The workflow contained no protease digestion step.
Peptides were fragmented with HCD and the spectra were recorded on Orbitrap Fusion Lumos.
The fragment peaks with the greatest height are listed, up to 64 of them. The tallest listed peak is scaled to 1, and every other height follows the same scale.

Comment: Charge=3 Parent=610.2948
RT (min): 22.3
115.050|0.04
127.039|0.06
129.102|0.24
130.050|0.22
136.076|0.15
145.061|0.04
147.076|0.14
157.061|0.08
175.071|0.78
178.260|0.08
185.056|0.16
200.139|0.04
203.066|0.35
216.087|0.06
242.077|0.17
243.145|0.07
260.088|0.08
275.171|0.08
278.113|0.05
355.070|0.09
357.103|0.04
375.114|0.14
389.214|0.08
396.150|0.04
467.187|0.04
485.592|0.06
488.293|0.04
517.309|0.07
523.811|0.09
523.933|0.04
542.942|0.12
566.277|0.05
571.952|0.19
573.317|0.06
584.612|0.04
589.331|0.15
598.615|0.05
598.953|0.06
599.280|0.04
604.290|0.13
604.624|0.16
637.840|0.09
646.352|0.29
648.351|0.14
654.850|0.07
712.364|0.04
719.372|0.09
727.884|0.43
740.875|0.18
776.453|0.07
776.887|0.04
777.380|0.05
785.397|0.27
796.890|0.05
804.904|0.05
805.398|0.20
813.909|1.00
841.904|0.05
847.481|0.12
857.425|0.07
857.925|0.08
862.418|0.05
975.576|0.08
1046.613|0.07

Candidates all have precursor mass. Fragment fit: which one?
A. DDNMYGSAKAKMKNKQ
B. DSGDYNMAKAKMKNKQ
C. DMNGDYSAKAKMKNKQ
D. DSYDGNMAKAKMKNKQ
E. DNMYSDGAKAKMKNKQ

Pick B, DSGDYNMAKAKMKNKQ. Match counts for b and y ions: 13 for A, 20 for B, 13 for C, 17 for D and 13 for E.

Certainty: very strong
Annotation: y1 147.076, y2 275.171, y3 389.214, y4 517.309, y5 648.351, y7 847.481, y8 975.576, y8 2+ 488.293, y9 1046.613, y9 2+ 523.811, y10 2+ 589.331, y11 2+ 646.352, y12 2+ 727.884, y13 2+ 785.397, y13 3+ 523.933, y14 2+ 813.909, y14 3+ 542.942, y15 2+ 857.425, y15 3+ 571.952, b2 203.066, b3 260.088, b4 375.114, b15 2+ 841.904, y1-NH3 130.050, y11-NH3 2+ 637.840, y12-NH3 2+ 719.372, y13-NH3 2+ 776.887, y14-H2O 2+ 804.904, y14-NH3 2+ 805.398, b2-H2O 185.056, b3-H2O 242.077, b4-H2O 357.103, a2 175.071, prec-H2O 3+ 604.290, prec-NH3 3+ 604.624, internal SG 145.061, internal AK 200.139, internal KN 243.145, internal YN 278.113, imm. Y 136.076, y15 2+ 13C 857.925